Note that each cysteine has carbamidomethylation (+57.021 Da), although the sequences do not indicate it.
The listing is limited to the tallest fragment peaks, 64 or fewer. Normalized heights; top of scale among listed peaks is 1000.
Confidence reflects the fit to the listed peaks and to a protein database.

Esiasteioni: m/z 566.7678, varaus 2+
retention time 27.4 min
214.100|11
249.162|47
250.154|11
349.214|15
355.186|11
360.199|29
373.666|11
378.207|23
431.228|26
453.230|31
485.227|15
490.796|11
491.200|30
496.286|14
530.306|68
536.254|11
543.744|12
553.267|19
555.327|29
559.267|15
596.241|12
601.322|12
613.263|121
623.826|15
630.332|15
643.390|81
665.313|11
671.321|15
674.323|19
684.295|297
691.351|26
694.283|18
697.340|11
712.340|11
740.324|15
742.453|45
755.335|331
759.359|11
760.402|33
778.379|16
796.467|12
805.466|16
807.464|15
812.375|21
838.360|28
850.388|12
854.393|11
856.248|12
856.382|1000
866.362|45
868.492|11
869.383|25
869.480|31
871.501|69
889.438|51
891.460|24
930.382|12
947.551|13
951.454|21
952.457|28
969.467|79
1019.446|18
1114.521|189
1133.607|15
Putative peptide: YLTAACMFR
P(correct): 99%
Calculated monoisotopic mass: 1131.5205 Da
Error: +0.5 ppm
Explained intensity: 61%
Backbone bonds with an ion: 6 of 8
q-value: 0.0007
Neutral mass: 1131.521 Da
Peak labels: {"453.230": "y3 +MFR", "613.263": "y4 +C", "684.295": "y5 +A", "755.335": "y6 +A", "856.382": "y7 +T", "969.467": "y8 +L", "378.207": "b3 +YLT", "596.241": "y4-NH3", "838.360": "y7-H2O", "951.454": "y8-H2O", "431.228": "b4-H2O", "249.162": "a2"}

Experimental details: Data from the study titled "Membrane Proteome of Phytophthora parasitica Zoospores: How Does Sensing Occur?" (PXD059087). Organism: Phytophthora nicotianae. Conditions of this sample: material: zoospore cell body membrane fraction; time: zoospore stage; medium: V8 liquid medium, then 2% water agar for 7 days, zoospores released in water; extract: membrane-enriched (Mem-PER), SDS-PAGE gel band in-gel tryptic digest. The proteins had been digested by trypsin. Source instrument: timsTOF Pro.